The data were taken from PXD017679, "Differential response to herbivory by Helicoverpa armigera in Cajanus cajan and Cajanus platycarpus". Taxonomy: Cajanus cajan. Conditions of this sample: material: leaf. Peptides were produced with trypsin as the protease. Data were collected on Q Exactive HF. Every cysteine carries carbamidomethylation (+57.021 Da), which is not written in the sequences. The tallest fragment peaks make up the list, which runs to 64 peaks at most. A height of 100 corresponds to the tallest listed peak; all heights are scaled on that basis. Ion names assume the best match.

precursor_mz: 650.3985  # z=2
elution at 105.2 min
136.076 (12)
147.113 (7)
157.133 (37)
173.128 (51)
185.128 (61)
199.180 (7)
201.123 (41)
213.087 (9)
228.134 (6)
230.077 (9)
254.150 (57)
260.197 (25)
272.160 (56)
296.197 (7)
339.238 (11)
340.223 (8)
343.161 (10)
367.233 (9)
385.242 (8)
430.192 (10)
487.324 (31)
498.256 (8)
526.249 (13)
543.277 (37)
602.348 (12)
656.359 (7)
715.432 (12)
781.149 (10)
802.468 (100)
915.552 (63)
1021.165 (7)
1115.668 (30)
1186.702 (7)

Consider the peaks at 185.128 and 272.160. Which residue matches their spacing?
Here the gap is 87.032, a match for serine (S) with its residue mass of 87.032.

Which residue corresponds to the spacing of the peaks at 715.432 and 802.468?
Spacing 87.036 -> serine (S), residue mass 87.032.

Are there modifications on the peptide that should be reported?
None.

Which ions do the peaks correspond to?
147.113 = y1 +K, 260.197 = y2 +L, 487.324 = y4 +NI, 602.348 = y5 +D, 715.432 = y6 +L, 802.468 = y7 +S, 915.552 = y8 +I, 1115.668 = y10 +SL, 1186.702 = y11 +A, 185.128 = b2 +LA, 272.160 = b3 +S, 385.242 = b4 +L, 254.150 = b3-H2O, 367.233 = b4-H2O, 157.133 = a2, 173.128 = int. SL-CO, 201.123 = int. SL, 228.134 = int. NI, 230.077 = int. DN, 343.161 = int. LDN, 430.192 = int. SLDN

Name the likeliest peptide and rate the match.
LASLISLDNILK
Est. probability: 99%